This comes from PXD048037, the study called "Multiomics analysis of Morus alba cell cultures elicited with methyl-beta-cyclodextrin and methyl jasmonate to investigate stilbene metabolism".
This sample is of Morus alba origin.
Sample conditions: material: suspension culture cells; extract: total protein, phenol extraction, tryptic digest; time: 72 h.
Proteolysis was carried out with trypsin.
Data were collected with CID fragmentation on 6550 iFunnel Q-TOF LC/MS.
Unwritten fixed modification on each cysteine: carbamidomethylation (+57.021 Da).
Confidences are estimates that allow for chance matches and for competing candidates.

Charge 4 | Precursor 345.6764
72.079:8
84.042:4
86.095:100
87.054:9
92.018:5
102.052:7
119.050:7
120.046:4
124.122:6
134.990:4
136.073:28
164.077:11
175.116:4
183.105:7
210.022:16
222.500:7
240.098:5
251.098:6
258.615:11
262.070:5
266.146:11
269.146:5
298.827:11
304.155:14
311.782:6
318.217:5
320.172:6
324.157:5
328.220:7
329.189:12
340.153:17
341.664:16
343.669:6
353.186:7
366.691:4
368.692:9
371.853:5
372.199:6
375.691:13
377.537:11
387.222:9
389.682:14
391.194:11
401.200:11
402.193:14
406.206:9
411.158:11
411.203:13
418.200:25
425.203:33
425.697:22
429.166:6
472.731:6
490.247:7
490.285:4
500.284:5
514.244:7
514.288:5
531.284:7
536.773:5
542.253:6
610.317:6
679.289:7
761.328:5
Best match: YSGPHHVALNER
Confidence: 99%
Mods: none
Elemental formula: C60H90N20O18
Theoretical neutral mass: 1378.6742 Da
Precursor error: +1.7 ppm
Backbone bonds with an ion: 9 of 11
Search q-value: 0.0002
Residues whose order the peaks leave open: P4-H6
Explained peaks: 175.12 = y1 | 304.16 = y2 | 418.20 = y3 | 531.28 = y4 | 266.15 = y4++ | 536.77 = y9++ | 406.21 = y11+++ | 251.10 = b2 | 679.29 = b6 | 340.15 = b6++ | 389.68 = b7++ | 425.20 = b8++ | 472.73 = b9-H2O++ | 72.08 = imm(V) | 84.04 = imm(E-H2O) | 86.10 = imm(L/I) | 87.05 = imm(N) | 136.07 = imm(Y)